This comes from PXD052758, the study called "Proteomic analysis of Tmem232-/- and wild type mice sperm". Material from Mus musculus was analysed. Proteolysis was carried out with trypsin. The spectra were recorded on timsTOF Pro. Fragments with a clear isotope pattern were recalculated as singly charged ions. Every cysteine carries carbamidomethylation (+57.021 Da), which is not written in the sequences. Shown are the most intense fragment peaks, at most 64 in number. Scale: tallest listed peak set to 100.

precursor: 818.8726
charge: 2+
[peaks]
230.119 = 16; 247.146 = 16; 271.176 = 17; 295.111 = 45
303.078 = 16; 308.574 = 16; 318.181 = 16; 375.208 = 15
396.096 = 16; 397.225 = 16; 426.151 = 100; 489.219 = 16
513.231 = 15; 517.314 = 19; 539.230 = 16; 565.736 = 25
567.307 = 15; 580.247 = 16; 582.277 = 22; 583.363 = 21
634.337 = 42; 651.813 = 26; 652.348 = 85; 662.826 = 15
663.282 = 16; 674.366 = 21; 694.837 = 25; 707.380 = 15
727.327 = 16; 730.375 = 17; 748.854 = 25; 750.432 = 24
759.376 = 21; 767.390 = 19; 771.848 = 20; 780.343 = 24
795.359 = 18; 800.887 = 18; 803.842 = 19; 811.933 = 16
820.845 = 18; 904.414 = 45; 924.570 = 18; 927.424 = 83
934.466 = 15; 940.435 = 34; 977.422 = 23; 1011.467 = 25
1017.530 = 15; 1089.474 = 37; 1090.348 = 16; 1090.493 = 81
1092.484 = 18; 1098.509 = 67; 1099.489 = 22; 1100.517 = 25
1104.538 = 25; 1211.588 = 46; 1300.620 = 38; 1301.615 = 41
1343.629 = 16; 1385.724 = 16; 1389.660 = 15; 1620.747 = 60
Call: YMMLSAQCPFGGFK (good, 90%)
Theoretical neutral mass: 1635.7248 Da; Intensity explained: 25%; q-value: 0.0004; Protein match: Aldehyde dehydrogenase 1A1 (Aldh1a1, P24549); Organism: Mus musculus; Observed mass: 1635.731 Da; Specificity: one end was not made by the enzyme
Peak labels: 652.35 is y6 | 940.44 is y8 | 1011.47 is y9 | 1098.51 is y10 | 1211.59 is y11 | 295.11 is b2 | 426.15 is b3 | 539.23 is b4 | 795.36 is y7-NH3